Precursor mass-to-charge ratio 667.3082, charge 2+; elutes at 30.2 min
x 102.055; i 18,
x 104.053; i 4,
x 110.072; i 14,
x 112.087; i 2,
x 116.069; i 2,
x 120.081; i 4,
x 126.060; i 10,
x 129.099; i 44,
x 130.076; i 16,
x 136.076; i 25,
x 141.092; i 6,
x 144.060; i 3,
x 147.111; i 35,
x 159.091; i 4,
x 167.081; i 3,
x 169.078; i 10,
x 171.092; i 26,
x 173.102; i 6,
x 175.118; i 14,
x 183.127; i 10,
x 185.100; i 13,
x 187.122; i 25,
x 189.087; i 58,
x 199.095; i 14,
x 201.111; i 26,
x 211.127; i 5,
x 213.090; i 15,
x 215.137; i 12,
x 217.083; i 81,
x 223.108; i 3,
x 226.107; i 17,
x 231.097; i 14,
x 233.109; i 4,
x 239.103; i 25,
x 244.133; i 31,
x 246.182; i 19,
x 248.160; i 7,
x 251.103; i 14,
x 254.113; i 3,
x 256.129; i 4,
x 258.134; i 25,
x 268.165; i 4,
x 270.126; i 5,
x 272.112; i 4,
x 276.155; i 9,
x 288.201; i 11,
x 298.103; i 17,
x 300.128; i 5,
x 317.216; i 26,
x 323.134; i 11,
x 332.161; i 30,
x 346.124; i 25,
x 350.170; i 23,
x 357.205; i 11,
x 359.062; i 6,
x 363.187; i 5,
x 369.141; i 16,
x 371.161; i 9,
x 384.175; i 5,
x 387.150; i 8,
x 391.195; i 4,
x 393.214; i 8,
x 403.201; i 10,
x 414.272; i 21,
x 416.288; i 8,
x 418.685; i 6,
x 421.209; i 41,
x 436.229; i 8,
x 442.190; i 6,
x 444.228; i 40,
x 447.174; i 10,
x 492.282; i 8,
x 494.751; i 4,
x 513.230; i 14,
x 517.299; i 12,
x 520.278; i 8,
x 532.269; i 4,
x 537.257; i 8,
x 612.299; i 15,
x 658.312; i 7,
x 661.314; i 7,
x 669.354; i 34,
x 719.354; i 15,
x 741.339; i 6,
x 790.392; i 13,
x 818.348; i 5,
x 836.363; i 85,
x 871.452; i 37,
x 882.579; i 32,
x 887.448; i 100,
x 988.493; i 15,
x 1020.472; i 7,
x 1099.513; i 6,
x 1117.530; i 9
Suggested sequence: SEETPASDAAVEK (confident)
Monoisotopic mass: 1332.6045 Da
Cleavages seen: 8 of 12
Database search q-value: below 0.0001
Fragment assignments: y9 (887.448) | b2 (217.083) | a2 (189.087) | y9(2+) (444.228) | y1 (147.111) | b3 (346.124) | E immonium (102.055) | y10 (988.493) | y7 (719.354) | int. PASDAA (513.230) | y8 (790.392) | y5 (517.299) | b4 (447.174) | y11 (1117.530) | y2 (276.155) | prec-H2O(2+) (658.312) | int. PASDA (442.190) | y10(2+) (494.751) | int. PAS (256.129)

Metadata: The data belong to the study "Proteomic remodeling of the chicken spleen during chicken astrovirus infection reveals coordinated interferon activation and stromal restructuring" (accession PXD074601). This one is from Gallus gallus. The study asks how chicken astrovirus infection, linked to white chick syndrome, changes the spleen proteome. Twenty-one-day-old specific-pathogen-free White Leghorn chickens were orally infected with the virus or given PBS, and spleens taken 4 days later were compared by label-free quantitative proteomics and integrated with earlier RNA-seq data. The sample: strain: specific-pathogen-free White Leghorn; material: spleen; time: 4 days post-infection. Cleaved with trypsin. The instrument in this experiment was Q Exactive.